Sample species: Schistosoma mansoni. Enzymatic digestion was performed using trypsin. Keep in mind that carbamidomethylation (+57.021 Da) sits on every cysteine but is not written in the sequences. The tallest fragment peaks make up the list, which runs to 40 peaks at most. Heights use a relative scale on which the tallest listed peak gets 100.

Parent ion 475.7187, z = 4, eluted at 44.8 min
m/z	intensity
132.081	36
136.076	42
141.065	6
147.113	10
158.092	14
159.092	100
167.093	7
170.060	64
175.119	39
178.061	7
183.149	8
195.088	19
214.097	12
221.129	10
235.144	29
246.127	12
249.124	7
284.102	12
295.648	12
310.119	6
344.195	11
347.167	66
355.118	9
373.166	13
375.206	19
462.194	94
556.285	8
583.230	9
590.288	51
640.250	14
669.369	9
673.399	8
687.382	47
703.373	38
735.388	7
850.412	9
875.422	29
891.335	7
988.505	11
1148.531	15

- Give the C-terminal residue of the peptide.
  Arginine, symbol R.

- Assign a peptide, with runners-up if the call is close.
  WNAWGHCIGDIKDGDR 0.99

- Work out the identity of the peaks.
  y1-NH3 158.09, immonium W 159.09, internal GH-CO 167.09, y1 175.12, internal GH 195.09, b2-NH3 284.10, y5^2 295.65, y3 347.17, internal GHC 355.12, y4 462.19, y5 590.29, y6 703.37, y8 875.42, y9 988.51, y10 1148.53

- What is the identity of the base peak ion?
  Identity of m/z 159.092: immonium W - the immonium ion of tryptophan.

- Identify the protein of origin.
  Basement membrane-specific heparan sulfate proteoglycan core protein (A0A5K4F322), residues 5804 to 5819 (other genes whose proteins hold it: 1).

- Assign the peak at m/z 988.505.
  m/z 988.505 is assigned as y9, that is, the last 9 residues (IGDIKDGDR), charge 1+.

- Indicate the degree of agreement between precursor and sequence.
  The error is -1.3 ppm, given a calculated m/z of 475.7193.